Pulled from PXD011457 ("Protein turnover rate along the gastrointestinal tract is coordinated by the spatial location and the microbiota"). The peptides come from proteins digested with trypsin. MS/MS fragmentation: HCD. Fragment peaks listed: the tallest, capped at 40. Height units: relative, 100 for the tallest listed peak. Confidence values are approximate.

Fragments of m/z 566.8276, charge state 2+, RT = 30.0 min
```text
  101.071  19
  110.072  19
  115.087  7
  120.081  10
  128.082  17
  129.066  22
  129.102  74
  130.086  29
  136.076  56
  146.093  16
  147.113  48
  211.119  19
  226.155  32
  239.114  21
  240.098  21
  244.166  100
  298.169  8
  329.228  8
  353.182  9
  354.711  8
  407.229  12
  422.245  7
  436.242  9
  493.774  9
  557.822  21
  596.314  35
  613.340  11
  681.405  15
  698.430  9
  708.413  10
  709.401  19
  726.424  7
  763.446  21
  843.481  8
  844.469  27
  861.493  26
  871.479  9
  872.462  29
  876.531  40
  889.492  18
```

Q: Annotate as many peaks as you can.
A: 147.113 is y1; 244.166 is y2; 407.229 is y3; 763.446 is y6; 876.531 is y7; 613.340 is b5; 726.424 is b6; 889.492 is b7; 493.774 is b8 2+; 129.102 is y1-H2O; 130.086 is y1-NH3; 226.155 is y2-H2O; 239.114 is b2-H2O; 240.098 is b2-NH3; 353.182 is b3-NH3; 596.314 is b5-NH3; 298.169 is b5-H2O 2+; 708.413 is b6-H2O; 709.401 is b6-NH3; 354.711 is b6-H2O 2+; 871.479 is b7-H2O; 872.462 is b7-NH3; 436.242 is b7-H2O 2+; 101.071 is a1; 698.430 is a6; 861.493 is a7; 557.822 is p-H2O 2+; 136.076 is Y immonium

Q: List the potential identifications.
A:
1. QQLSRIYPK | 99%

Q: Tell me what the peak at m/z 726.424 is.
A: At m/z 726.424 the ion is b6, which denotes the first 6 residues (QQLSRI), charge 1+.